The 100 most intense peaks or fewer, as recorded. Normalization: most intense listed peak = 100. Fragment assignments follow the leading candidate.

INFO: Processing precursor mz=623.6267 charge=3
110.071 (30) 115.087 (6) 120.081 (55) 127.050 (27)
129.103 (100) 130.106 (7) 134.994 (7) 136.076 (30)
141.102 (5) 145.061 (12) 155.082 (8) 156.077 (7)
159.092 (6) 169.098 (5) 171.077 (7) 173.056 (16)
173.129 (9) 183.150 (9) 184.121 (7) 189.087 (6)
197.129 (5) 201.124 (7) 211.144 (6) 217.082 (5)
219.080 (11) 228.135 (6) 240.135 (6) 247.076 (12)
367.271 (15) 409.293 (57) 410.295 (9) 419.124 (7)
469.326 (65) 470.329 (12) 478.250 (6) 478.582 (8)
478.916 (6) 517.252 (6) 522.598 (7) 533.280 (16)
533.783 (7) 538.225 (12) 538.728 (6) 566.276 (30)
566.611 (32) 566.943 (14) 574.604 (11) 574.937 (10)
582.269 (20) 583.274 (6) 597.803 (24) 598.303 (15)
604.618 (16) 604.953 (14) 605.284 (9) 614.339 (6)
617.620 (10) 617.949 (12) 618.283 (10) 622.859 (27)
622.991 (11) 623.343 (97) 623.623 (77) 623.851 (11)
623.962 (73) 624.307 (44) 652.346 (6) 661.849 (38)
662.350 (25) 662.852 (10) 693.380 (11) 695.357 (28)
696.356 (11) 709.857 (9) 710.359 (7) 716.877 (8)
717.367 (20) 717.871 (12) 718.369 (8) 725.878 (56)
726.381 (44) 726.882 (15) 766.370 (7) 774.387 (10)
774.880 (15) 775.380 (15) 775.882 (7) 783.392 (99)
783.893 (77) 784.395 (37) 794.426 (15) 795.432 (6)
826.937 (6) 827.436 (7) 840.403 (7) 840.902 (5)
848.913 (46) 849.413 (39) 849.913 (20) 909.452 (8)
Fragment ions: 582.27 (y4), 695.36 (y5), 794.43 (y6), 909.45 (y7), 533.28 (y8 2+), 597.80 (y9 2+), 661.85 (y10 2+), 725.88 (y11 2+), 783.39 (y12 2+), 522.60 (y12 3+), 848.91 (y13 2+), 566.28 (y13 3+), 604.62 (y14 3+), 173.06 (b2), 419.12 (b4), 538.23 (b9 2+), 716.88 (y11-H2O 2+), 717.37 (y11-NH3 2+), 774.39 (y12-H2O 2+), 774.88 (y12-NH3 2+), 840.40 (y13-NH3 2+), 145.06 (a2), 617.62 (prec-H2O 3+), 623.62 (prec 3+), 219.08 (internal DM-CO), 247.08 (internal DM), 120.08 (imm F), 533.78 (y8 2+ isotope), 538.73 (b9 2+ isotope), 566.61 (y13 3+ isotope), 566.94 (y13 3+ 2nd isotope), 583.27 (y4 isotope), 598.30 (y9 2+ isotope), 604.95 (y14 3+ isotope), 605.28 (y14 3+ 2nd isotope), 617.95 (prec-H2O 3+ isotope), 618.28 (prec-H2O 3+ 2nd isotope), 623.96 (prec 3+ isotope), 662.35 (y10 2+ isotope), 662.85 (y10 2+ 2nd isotope), 696.36 (y5 isotope), 717.87 (y11-NH3 2+ isotope), 718.37 (y11-NH3 2+ 2nd isotope), 726.38 (y11 2+ isotope), 726.88 (y11 2+ 2nd isotope), 775.38 (y12-NH3 2+ isotope), 775.88 (y12-NH3 2+ 2nd isotope), 783.89 (y12 2+ isotope), 784.40 (y12 2+ 2nd isotope), 795.43 (y6 isotope), 840.90 (y13-NH3 2+ isotope), 849.41 (y13 2+ isotope), 849.91 (y13 2+ 2nd isotope)
Peptide: GDMDQKERDVIMREF [firm]
Calculated monoisotopic mass: 1867.8557 Da
Mass error: +1.4 ppm
Share of listed intensity explained: 61%
Backbone bonds with an ion: 11 of 14
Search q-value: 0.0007
Order taken from the database: M12-F15

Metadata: The study's record names Escherichia coli and Homo sapiens. A549 cells infected with Salmonella enterica; MAPP proteasome-peptide isolation, proteasome pull-down and whole-cell extract; trypsin digestion for shotgun; label-free LC-MS/MS on Orbitrap Exploris 480. The sample: strain: A549; material: cells. Note that the peptides were measured with no protease digestion. MS2 spectra: HCD, acquired on Orbitrap Exploris 480.